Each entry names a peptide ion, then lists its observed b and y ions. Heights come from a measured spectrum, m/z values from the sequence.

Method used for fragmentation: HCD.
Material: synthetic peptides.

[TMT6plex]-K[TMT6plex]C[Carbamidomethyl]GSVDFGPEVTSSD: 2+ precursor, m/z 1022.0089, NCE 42
134.045 ... 3 [y1], 221.077 ... 23 [y2], 308.109 ... 3 [y3], 587.428 ... 42 [b1], 626.842 ... 45 [b7²⁺]
655.352 ... 100 [b8²⁺], 703.879 ... 16 [b9²⁺], 747.459 ... 6 [b2], 768.400 ... 26 [b10²⁺], 804.480 ... 13 [b3]
891.512 ... 23 [b4], 990.581 ... 10 [b5], 1105.608 ... 77 [b6], 1252.676 ... 13 [b7], 1309.698 ... 19 [b8]

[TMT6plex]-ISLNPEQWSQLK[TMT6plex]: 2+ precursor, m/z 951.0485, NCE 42
343.254 ... 71 [b1], 376.276 ... 63 [y1], 430.286 ... 100 [b2], 489.360 ... 31 [y2], 543.370 ... 37 [b3]
617.418 ... 15 [y3], 657.413 ... 65 [b4], 704.450 ... 29 [y4], 754.466 ... 3 [b5], 883.509 ... 11 [b6]
890.530 ... 12 [y5], 1011.567 ... 9 [b7], 1018.588 ... 5 [y6], 1147.631 ... 1 [y7], 1197.646 ... 2 [b8]
1244.684 ... 9 [y8], 1284.679 ... 2 [b9], 1358.727 ... 1 [y9], 1412.737 ... 1 [b10]

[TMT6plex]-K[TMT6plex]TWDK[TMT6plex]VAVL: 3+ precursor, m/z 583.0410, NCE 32
132.102 ... 5 [y1], 231.170 ... 10 [y2], 294.218 ... 18 [b1²⁺], 344.742 ... 15 [b2²⁺], 437.781 ... 15 [b3²⁺]
495.295 ... 100 [b4²⁺], 587.428 ... 3 [b1], 673.924 ... 8 [b5²⁺], 723.458 ... 10 [b6²⁺], 758.534 ... 35 [y5]
758.976 ... 23 [b7²⁺], 808.511 ... 8 [b8²⁺], 873.561 ... 10 [y6], 874.555 ... 3 [b3], 989.582 ... 5 [b4]
1059.640 ... 5 [y7], 1160.688 ... 8 [y8]

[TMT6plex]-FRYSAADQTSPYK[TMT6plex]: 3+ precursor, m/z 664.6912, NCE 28
267.173 ... 4 [b2²⁺], 318.700 ... 18 [y3²⁺], 362.216 ... 3 [y4²⁺], 376.276 ... 30 [y1], 392.221 ... 2 [b4²⁺]
427.740 ... 2 [b5²⁺], 463.258 ... 4 [b6²⁺], 520.772 ... 100 [b7²⁺], 533.340 ... 2 [b2], 539.339 ... 28 [y2]
584.801 ... 24 [b8²⁺], 635.325 ... 11 [b9²⁺], 636.392 ... 64 [y3], 678.841 ... 9 [b10²⁺], 723.424 ... 22 [y4]
824.472 ... 9 [y5], 854.472 ... 2 [b5], 925.509 ... 3 [b6], 952.530 ... 8 [y6], 1040.536 ... 22 [b7]
1168.595 ... 5 [b8], 1269.642 ... 2 [b9], 1356.675 ... 3 [b10]

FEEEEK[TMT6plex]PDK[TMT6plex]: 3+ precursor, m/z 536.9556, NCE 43
277.118 ... 36 [b2], 294.681 ... 6 [y3²⁺], 376.276 ... 85 [y1], 406.161 ... 6 [b3], 473.310 ... 36 [y4²⁺]
491.303 ... 20 [y2], 537.832 ... 34 [y5²⁺], 588.355 ... 100 [y3], 602.353 ... 19 [y6²⁺], 666.874 ... 27 [y7²⁺]
731.396 ... 10 [y8²⁺]

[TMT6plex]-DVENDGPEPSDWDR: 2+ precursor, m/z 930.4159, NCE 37
175.119 ... 89 [y1], 290.146 ... 7 [y2], 345.197 ... 88 [b1], 444.266 ... 29 [b2], 476.225 ... 100 [y3]
573.308 ... 33 [b3], 591.252 ... 5 [y4], 678.284 ... 2 [y5], 687.351 ... 19 [b4], 758.321 ... 12 [y13²⁺]
775.337 ... 59 [y6], 802.378 ... 81 [b5], 859.399 ... 24 [b6], 904.380 ... 2 [y7], 956.452 ... 4 [b7]
1001.432 ... 7 [y8], 1058.454 ... 84 [y9], 1085.495 ... 17 [b8], 1173.481 ... 3 [y10], 1287.524 ... 5 [y11]
1384.607 ... 5 [b11], 1416.566 ... 3 [y12], 1515.635 ... 6 [y13], 1685.713 ... 2 [b13]